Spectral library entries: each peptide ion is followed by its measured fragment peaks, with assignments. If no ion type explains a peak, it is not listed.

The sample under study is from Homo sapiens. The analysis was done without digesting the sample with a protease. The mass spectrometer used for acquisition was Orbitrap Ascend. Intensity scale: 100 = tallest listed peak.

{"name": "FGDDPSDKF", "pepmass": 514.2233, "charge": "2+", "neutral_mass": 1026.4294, "peaks": [[120.081, 100, "immonium F"], [166.086, 26, "y(1)"], [177.102, 7, "a(2)"], [205.098, 10, "b(2)"], [294.181, 7, "y(2)"], [320.124, 8, "b(3)"], [428.214, 18, "internal-PSDK"], [435.153, 15, "b(4)"], [496.240, 6, "y(4)"], [505.212, 7, "parent-H2O++"], [593.294, 60, "y(5)"], [708.322, 7, "y(6)"], [823.348, 6, "y(7)"], [862.356, 6, "b(8)"], [880.369, 50, "y(8)"]]}
Posterior probability: 99%